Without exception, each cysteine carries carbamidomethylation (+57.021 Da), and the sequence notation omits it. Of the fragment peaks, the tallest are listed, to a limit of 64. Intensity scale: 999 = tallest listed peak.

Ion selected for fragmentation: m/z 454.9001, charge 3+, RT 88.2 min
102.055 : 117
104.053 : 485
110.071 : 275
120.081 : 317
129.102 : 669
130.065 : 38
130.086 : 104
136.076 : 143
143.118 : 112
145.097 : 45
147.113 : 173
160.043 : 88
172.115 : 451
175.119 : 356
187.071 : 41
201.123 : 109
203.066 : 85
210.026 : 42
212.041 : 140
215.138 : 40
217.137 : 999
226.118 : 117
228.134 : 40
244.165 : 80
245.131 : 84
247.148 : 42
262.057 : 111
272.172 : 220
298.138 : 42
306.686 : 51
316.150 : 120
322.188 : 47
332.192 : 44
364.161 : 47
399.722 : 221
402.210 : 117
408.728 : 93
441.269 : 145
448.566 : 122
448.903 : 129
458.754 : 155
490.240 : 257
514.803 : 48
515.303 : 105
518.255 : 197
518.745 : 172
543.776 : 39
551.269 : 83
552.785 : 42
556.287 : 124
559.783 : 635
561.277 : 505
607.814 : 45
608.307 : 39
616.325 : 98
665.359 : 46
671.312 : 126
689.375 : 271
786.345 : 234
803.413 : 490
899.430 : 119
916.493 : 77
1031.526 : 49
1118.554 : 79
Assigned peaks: 175.119 -> y1 +R, 490.240 -> y3 +WE, 561.277 -> y4 +A, 689.375 -> y5 +K, 803.413 -> y6 +N, 402.210 -> y6²⁺, 916.493 -> y7 +I, 458.754 -> y7²⁺, 1031.526 -> y8 +D, 1118.554 -> y9 +S, 559.783 -> y9²⁺, 616.325 -> y10²⁺ +I, 245.131 -> b2 +MI, 551.269 -> y9-NH3²⁺, 607.814 -> y10-NH3²⁺, 217.137 -> a2, 201.123 -> IS internal, 203.066 -> SD internal, 228.134 -> IN internal, 298.138 -> ISD-H2O internal, 316.150 -> ISD internal, 102.055 -> imm. E, 104.053 -> imm. M
Call: MISDINKAWER
Estimated probability: 99%
Could also be: none
Modified residues: none
Calculated monoisotopic mass: 1361.6762 Da
Share of listed intensity explained: 49%
Bonds covered: 9 of 10
Source protein: Spectrin beta chain (beta-Spec, Q00963)
Protein positions: 384-394
Order not fixed by the main ion series: W9-E10

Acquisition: Taxon: Drosophila melanogaster. Experimental condition: material: whole larvae lysate; extract: anti-Myc immunoprecipitation. The proteins had been digested by trypsin. Mass spectrometer used: Q Exactive.